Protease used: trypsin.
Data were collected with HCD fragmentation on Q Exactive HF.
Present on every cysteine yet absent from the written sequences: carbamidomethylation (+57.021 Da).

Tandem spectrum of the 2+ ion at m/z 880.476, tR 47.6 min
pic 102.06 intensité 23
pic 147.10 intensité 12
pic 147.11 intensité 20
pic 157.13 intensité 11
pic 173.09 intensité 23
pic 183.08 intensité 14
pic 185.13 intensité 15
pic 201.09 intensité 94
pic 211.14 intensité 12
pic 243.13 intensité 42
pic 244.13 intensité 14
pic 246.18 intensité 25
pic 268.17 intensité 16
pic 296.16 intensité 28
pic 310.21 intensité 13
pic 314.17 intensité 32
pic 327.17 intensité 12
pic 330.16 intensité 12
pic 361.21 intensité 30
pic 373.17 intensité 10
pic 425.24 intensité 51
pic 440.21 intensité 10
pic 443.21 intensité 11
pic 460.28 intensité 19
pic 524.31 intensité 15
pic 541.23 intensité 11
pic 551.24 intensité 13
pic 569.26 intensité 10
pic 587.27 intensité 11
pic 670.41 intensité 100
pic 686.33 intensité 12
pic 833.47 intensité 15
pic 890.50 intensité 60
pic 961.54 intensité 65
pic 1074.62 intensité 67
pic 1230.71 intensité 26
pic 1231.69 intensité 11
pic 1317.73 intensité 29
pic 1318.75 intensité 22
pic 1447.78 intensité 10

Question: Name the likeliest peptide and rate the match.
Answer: EALESGVIAGYPLVDVK
How sure: very strong

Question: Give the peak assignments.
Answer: a1 102.06, y1 147.11, internal AL-CO 157.13, a2 173.09, b2-H2O 183.08, internal AL 185.13, b2 201.09, internal PL 211.14, internal LE 243.13, internal SGV 244.13, y2 246.18, b3-H2O 296.16, internal PLV 310.21, b3 314.17, internal LES 330.16, y3 361.21, internal ESGV 373.17, b4 443.21, y4 460.28, internal PLVDV 524.31, b6-H2O 569.26, b6 587.27, y6 670.41, b7 686.33, y7 833.47, y8 890.50, y9 961.54, y10 1074.62, y12 1230.71, y13 1317.73